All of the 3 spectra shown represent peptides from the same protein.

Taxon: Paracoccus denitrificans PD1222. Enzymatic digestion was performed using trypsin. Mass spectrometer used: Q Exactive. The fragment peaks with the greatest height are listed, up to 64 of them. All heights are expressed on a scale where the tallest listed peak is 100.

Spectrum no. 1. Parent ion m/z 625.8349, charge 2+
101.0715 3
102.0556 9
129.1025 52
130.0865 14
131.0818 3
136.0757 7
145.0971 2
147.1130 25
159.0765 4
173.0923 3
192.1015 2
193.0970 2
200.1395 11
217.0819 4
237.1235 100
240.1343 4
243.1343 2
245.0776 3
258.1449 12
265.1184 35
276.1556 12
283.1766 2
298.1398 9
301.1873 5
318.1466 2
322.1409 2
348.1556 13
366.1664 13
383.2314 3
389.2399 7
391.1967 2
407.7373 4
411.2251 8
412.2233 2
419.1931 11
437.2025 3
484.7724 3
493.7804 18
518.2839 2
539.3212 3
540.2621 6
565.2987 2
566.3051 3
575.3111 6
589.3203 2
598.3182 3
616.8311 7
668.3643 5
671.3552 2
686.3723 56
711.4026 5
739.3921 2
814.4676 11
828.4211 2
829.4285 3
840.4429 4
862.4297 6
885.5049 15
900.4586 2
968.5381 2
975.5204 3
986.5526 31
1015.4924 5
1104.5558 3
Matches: {"TYTAKPAEIEK": "99%"}
Fragment assignments: 102.0556 E immonium | 129.1025 y1-H2O+ | 130.0865 y1-NH3+ | 136.0757 Y immonium | 145.0971 internal TA-CO | 147.1130 y1+ | 173.0923 internal TA | 200.1395 internal AK | 237.1235 a2+ | 243.1343 internal EI | 258.1449 y2-H2O+ | 265.1184 b2+ | 276.1556 y2+ | 283.1766 internal TAK-H2O | 298.1398 internal PAE | 301.1873 internal TAK | 348.1556 b3-H2O+ | 366.1664 b3+ | 389.2399 y3+ | 407.7373 y7++ | 411.2251 internal PAEI | 419.1931 b4-H2O+ | 437.2025 b4+ | 484.7724 y9-H2O++ | 493.7804 y9++ | 518.2839 y4+ | 565.2987 b5+ | 566.3051 y10-H2O++ | 575.3111 y10++ | 589.3203 y5+ | 616.8311 parent-H2O++ | 668.3643 y6-H2O+ | 686.3723 y6+ | 814.4676 y7+ | 862.4297 b8+ | 885.5049 y8+ | 968.5381 y9-H2O+ | 975.5204 b9+ | 986.5526 y9+ | 1104.5558 b10+

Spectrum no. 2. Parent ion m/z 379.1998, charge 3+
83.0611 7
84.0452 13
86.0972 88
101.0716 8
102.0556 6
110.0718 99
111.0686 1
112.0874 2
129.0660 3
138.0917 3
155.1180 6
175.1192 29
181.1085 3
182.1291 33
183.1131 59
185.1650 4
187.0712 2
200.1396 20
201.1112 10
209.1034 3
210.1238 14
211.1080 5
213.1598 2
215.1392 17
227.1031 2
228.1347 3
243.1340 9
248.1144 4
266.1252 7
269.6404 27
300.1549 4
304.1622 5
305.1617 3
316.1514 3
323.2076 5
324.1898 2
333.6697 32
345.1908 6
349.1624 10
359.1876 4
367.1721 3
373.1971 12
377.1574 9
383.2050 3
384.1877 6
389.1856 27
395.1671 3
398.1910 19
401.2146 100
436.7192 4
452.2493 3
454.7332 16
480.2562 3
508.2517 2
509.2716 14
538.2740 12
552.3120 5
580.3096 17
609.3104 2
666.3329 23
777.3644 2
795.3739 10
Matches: {"QVLEGAHPER": "99%"}
Fragment assignments: 84.0452 E-H2O immonium | 86.0972 L/I immonium | 101.0716 a1+ | 102.0556 E immonium | 110.0718 H immonium | 112.0874 R-NH3 immonium | 129.0660 internal GA | 175.1192 y1+ | 181.1085 internal AH-CO | 185.1650 internal VL-CO | 187.0712 internal EG | 200.1396 a2+ | 201.1112 y3++ | 209.1034 internal AH | 210.1238 b2-H2O+ | 211.1080 b2-NH3+ | 213.1598 internal VL | 215.1392 internal LE-CO | 227.1031 internal PE | 228.1347 b2+ | 243.1340 internal LE | 266.1252 internal GAH | 269.6404 y4++ | 300.1549 internal LEG | 304.1622 y2+ | 305.1617 y5++ | 323.2076 b3-H2O+ | 324.1898 b3-NH3+ | 333.6697 y6++ | 359.1876 b7-H2O++ | 373.1971 parent-H2O+++ | 383.2050 y3-H2O+ | 384.1877 y3-NH3+ | 389.1856 y7-H2O++ | 395.1671 internal EGAH | 398.1910 y7++ | 401.2146 y3+ | 452.2493 b4-H2O+ | 454.7332 y8++ | 509.2716 b5-H2O+ | 538.2740 y4+ | 580.3096 b6-H2O+ | 609.3104 y5+ | 666.3329 y6+ | 777.3644 y7-H2O+ | 795.3739 y7+

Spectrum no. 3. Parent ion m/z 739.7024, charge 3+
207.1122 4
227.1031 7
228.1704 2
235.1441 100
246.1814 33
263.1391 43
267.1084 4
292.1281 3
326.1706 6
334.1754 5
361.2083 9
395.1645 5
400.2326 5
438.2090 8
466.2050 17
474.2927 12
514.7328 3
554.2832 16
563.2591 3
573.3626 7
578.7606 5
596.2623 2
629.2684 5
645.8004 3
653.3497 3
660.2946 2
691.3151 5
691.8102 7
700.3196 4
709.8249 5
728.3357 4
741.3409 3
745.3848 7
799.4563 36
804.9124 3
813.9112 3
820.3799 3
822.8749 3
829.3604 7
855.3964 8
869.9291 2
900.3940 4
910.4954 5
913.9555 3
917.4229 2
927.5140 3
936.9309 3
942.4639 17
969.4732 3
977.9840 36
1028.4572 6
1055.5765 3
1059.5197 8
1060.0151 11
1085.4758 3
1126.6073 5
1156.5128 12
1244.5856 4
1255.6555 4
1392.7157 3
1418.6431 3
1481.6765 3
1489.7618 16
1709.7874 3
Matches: {"VYAGAEHPHEAQQPEVLDVK": "99%"}
Fragment assignments: 227.1031 internal PE | 228.1704 y2-H2O+ | 235.1441 a2+ | 246.1814 y2+ | 263.1391 b2+ | 267.1084 internal EH | 292.1281 internal YAG | 326.1706 internal PEV | 334.1754 b3+ | 361.2083 y3+ | 395.1645 internal GAEH | 400.2326 y7++ | 466.2050 internal HEAQ | 474.2927 y4+ | 554.2832 internal PEVLD | 563.2591 internal PHEAQ | 573.3626 y5+ | 645.8004 b12++ | 653.3497 internal PEVLDV | 691.3151 internal PHEAQQ | 709.8249 b13++ | 728.3357 b7+ | 745.3848 y13++ | 799.4563 y7+ | 804.9124 y14-H2O++ | 813.9112 y14++ | 822.8749 b15++ | 869.9291 y15-NH3++ | 910.4954 y8-NH3+ | 913.9555 y16++ | 927.5140 y8+ | 942.4639 y17++ | 969.4732 y18-NH3++ | 977.9840 y18++ | 1055.5765 y9+ | 1059.5197 y19++ | 1060.0151 y19++ iso1 | 1126.6073 y10+ | 1255.6555 y11+ | 1392.7157 y12+ | 1418.6431 b13+ | 1489.7618 y13+

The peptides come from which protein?
Large ribosomal subunit protein uL13 (rplM, A1B6A9).

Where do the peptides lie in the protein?
TYTAKPAEIEK (3-13), QVLEGAHPER (91-100), VYAGAEHPHEAQQPEVLDVK (125-144).

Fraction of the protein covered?
They cover 41 of 154 residues (27%).